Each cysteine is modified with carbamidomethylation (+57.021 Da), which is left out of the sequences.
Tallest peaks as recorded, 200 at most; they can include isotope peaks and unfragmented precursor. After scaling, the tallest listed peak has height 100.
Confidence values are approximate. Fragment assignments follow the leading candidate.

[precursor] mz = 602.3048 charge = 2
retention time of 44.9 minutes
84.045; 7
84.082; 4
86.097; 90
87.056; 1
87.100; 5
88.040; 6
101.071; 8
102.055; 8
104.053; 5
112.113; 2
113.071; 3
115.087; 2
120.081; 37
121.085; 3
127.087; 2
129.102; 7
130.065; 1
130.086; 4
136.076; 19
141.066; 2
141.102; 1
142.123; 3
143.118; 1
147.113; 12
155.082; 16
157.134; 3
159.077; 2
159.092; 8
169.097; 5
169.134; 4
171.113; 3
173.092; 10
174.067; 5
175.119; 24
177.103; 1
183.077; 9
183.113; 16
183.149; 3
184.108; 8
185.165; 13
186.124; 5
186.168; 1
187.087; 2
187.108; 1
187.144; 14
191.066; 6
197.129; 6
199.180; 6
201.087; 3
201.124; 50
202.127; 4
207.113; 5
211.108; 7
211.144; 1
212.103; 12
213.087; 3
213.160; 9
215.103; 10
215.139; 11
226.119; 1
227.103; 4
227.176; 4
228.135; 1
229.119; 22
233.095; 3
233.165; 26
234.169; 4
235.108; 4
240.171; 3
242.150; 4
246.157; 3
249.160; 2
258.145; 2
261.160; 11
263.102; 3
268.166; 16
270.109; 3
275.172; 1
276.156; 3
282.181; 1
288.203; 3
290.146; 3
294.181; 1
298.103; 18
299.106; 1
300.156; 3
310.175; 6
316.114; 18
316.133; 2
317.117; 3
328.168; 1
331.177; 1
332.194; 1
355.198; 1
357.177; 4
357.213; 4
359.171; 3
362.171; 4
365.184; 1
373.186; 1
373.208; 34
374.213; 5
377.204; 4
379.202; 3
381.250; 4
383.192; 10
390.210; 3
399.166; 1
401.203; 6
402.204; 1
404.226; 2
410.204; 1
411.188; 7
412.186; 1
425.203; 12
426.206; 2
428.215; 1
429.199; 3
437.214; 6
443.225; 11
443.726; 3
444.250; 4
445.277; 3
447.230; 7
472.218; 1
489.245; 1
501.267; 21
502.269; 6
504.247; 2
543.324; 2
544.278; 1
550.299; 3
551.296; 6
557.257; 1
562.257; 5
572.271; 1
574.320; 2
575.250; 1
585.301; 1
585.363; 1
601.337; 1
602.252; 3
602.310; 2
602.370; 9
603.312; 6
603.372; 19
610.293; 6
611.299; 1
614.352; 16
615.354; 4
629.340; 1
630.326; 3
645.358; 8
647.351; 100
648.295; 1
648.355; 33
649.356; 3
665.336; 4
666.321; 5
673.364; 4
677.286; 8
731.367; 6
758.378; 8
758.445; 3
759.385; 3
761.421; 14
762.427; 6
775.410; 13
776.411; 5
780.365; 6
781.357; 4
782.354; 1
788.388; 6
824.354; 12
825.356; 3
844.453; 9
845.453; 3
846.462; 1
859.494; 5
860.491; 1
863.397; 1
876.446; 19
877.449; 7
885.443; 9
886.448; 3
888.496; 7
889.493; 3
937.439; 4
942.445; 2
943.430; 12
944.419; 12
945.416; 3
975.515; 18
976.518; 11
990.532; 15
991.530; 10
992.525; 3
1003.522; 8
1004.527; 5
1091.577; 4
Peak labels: 175.119 y1; 290.146 y2; 437.214 y3; 550.299 y4; 647.351 y5; 775.410 y6; 888.496 y7; 1003.522 y8; 201.087 b2; 316.114 b3; 429.199 b4; 557.257 b5; 629.340 y5-H2O; 630.326 y5-NH3; 758.378 y6-NH3; 379.202 y6-H2O^2; 183.077 b2-H2O; 298.103 b3-H2O; 411.188 b4-H2O; 102.055 a1; 173.092 a2; 401.203 a4; 300.156 int ADL; 357.177 int DLQ; 428.215 int ADLQ; 84.045 immonium E-H2O; 86.097 immonium L/I; 88.040 immonium D; 101.071 immonium Q; 120.081 immonium F; 87.100 immonium L/I+i; 121.085 immonium F+i; 299.106 b3-H2O+i; 317.117 b3+i; 402.204 a4+i; 648.355 y5+i; 649.356 y5+2i; 759.385 y6-NH3+i; 776.411 y6+i; 889.493 y7+i; 1004.527 y8+i
Peptide candidates:
1. EADLQPLFDR [very strong, 99%]
Modifications: none; Molecular formula: C53H82N14O18; Monoisotopic mass: 1202.5932 Da; Precursor error: +1.6 ppm; Backbone bonds with an ion: 8 of 9; Protein match: 5-formyltetrahydrofolate cyclo-ligase (sll1643, P73038); Position in protein: 54-63

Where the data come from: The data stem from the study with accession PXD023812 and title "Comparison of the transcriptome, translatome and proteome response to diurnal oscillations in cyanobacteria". Sample source (organism): Synechocystis sp. PCC 6803 substr. GT-I. Sample conditions: strain: PCC 6803 substrain GT-I; material: cells; medium: BG-11; setting: turbidostat photobioreactor, artificial day-night light regime, 7% CO2. Proteolysis: trypsin. The peptide ions were fragmented by HCD; the mass spectrometer was Q Exactive HF.